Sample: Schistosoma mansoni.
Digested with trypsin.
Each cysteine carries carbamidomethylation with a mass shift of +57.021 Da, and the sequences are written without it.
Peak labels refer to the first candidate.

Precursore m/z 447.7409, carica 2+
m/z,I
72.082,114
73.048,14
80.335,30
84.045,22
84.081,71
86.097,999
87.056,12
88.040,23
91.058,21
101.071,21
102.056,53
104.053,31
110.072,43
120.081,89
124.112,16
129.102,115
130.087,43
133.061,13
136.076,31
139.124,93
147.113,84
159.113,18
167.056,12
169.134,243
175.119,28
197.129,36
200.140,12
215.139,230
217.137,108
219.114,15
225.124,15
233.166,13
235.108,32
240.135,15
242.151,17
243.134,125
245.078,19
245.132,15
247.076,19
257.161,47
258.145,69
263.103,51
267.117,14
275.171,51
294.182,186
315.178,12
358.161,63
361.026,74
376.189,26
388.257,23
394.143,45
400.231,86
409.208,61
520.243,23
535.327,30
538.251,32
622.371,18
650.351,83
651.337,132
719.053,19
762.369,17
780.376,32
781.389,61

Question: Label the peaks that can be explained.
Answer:
mz,ion
147.113,y1
275.171,y2
388.257,y3
535.327,y4
650.351,y5
781.389,y6
245.132,b2
129.102,y1-H2O
130.087,y1-NH3
257.161,y2-H2O
258.145,y2-NH3
217.137,a2
235.108,internal DF-CO
242.151,internal IQ
247.076,internal MD
263.103,internal DF
376.189,internal DFI
394.143,internal MDF
84.045,imm. Q-NH3
84.081,imm. K-NH3
86.097,imm. L/I
88.040,imm. D
101.071,imm. Q
104.053,imm. M
120.081,imm. F

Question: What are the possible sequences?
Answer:
#1 LMDFIQK [firm]

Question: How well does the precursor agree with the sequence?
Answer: Expected m/z 447.7413; deviation -0.9 ppm.